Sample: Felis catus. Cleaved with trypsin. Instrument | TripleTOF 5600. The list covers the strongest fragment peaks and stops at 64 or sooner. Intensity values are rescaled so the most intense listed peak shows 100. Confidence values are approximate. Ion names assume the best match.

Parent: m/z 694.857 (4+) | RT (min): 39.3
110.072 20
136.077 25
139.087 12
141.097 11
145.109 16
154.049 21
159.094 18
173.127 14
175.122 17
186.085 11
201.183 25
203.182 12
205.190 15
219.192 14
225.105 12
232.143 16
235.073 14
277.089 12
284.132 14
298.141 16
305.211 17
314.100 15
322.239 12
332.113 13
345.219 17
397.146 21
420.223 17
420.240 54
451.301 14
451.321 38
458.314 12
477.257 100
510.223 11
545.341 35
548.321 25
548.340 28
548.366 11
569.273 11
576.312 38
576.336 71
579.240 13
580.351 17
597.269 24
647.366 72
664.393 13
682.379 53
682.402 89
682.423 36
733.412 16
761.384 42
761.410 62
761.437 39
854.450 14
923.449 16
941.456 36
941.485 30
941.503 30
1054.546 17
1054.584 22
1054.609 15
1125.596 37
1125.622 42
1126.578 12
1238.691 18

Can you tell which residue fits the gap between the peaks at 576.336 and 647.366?
The peaks are 71.030 apart, matching alanine (A) with residue mass 71.037.

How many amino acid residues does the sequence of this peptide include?
24 residues.

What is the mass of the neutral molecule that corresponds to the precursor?
2775.399 Da, calculated as (m/z − 1.00728) × 4.

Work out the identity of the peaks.
110.07 (immonium H); 175.12 (y1); 232.14 (y2); 235.07 (internal SM[Oxidation]); 305.21 (tag ion); 345.22 (y3); 397.15 (internal SGDH); 420.24 (b1); 458.31 (y4); 477.26 (b2); 545.34 (y5); 548.34 (a3); 576.34 (b3); 647.37 (b4); 664.39 (y6-H2O); 682.40 (y6); 733.41 (a5); 761.41 (b5); 854.45 (y8); 941.49 (y9); 1054.55 (y10); 1125.60 (y11); 1238.69 (y12)

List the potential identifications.
[iTRAQ8plex]-DGVANVSM[Oxidation]EDSLIALSGDHSIIGR
Posterior probability: 99%

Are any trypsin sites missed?
No missed cleavages.

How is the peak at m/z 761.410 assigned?
m/z 761.410 represents b5, namely the first 5 residues (DGVAN), charge 1+.

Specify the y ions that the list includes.
y1, y2, y3, y4, y5, y6, y8, y9, y10, y11 and y12.

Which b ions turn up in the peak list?
b1, b2, b3, b4 and b5.